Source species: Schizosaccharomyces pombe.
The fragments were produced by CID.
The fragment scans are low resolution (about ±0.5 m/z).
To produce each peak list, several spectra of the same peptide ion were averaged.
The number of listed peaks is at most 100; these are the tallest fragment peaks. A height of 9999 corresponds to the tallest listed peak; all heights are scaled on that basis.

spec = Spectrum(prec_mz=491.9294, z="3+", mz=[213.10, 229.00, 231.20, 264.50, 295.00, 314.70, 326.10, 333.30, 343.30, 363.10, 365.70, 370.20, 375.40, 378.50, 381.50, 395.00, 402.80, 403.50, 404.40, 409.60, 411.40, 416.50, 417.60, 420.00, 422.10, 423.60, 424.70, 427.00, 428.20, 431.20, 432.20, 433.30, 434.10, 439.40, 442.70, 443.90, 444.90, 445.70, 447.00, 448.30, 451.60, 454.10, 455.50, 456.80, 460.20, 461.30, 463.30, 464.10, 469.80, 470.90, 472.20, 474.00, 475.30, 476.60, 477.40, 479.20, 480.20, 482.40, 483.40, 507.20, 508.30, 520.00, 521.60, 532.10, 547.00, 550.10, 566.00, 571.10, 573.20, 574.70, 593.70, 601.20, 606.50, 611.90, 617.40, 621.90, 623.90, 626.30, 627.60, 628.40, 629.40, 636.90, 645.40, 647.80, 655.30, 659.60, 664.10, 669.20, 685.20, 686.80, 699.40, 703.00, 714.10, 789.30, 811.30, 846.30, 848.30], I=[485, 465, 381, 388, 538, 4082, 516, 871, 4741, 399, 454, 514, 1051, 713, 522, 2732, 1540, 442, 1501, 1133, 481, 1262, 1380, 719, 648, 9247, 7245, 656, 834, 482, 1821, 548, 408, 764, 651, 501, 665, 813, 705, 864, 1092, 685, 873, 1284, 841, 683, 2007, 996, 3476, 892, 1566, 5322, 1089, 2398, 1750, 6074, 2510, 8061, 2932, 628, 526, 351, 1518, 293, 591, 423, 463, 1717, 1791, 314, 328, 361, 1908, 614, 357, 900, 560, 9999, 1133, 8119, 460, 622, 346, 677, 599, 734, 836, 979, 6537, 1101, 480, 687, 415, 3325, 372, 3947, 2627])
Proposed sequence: HDILFYGPVVADK
How sure: very high, 99%
Formula: C70H104N16O19
Monoisotopic mass: 1472.7664 Da
Matched intensity: 43%
Backbone bonds with an ion: 6 of 12
Taxon: Schizosaccharomyces pombe
Stretches of unproven order: H1-L4, V10-K13
Marked peaks: 432.20 y4 | 628.40 y6 | 314.70 y6^2+ | 685.20 y7 | 343.30 y7^2+ | 848.30 y8 | 479.20 b4 | 626.30 b5 | 789.30 b6 | 846.30 b7 | 423.60 b7^2+ | 472.20 b8^2+ | 463.30 b8-H2O^2+ | 433.30 y4 iso1 | 480.20 b4 iso1 | 629.40 y6 iso1